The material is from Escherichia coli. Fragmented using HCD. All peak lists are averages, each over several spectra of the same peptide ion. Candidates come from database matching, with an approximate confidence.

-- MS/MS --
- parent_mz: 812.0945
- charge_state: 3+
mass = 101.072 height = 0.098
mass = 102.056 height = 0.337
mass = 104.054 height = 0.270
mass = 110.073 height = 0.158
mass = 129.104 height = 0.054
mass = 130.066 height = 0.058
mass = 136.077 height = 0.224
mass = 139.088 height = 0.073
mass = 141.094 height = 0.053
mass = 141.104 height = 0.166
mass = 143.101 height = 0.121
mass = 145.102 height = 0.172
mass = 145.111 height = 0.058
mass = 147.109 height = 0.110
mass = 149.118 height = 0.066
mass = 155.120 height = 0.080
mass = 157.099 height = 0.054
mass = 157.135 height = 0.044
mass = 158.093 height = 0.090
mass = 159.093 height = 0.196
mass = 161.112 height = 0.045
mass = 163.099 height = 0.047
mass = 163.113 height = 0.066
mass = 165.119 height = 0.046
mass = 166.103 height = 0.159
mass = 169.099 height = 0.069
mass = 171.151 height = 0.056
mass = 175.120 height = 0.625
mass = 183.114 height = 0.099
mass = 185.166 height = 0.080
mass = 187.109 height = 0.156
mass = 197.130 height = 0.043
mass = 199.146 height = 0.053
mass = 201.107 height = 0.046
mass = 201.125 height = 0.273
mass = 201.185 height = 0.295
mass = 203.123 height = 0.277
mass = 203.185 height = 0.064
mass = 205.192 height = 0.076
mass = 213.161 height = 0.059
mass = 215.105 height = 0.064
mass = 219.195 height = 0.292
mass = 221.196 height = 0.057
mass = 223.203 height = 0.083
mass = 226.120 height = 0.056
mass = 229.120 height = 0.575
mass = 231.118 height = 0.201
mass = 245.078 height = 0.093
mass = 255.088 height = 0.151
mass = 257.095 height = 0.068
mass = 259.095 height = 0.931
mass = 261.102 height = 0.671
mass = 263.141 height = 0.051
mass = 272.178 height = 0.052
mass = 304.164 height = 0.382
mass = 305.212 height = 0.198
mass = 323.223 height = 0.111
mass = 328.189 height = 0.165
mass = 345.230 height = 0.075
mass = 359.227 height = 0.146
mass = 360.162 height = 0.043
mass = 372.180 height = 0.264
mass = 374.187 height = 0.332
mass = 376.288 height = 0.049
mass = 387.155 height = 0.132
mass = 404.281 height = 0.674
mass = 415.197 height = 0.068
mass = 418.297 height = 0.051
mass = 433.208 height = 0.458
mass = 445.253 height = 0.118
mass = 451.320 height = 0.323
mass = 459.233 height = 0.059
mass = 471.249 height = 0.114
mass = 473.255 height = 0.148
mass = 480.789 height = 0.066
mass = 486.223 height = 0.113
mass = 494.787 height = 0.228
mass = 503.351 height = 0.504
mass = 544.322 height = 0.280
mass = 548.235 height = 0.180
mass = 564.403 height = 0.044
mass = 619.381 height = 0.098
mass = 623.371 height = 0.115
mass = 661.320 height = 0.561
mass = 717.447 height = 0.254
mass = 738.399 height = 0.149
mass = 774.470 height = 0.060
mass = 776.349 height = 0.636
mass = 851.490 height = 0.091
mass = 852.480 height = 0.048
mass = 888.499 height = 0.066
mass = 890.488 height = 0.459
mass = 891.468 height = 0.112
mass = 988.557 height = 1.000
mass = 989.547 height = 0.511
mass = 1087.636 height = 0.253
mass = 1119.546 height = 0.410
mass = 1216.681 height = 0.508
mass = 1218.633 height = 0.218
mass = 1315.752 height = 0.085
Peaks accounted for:
175.120  y1+
304.164  y2+
433.208  y3+
548.235  y4+
661.320  y5+
776.349  y6+
1119.546  y9+
404.281  b1+
503.351  b2+
717.447  b4+
774.470  b5+
988.557  b7+
1087.636  b8+
1216.681  b9+
1315.752  b10+
158.093  y1-NH3+
415.197  y3-H2O+
376.288  a1+
328.189  internal VVE
360.162  internal EVM
387.155  internal N[Deamidated]VGD
459.233  internal VEVM
102.056  immonium E
104.054  immonium M
305.212  intact tag
989.547  b7+ iso1
Peptide matches:
1) [iTRAQ8plex]-VVN[Deamidated]VGDVVEVMVLDIDEER: 99%
Modified residues: an iTRAQ 8-plex tag on the N-terminus and deamidation on N3
Backbone bonds with an ion: 14 of 18
Organism: Escherichia coli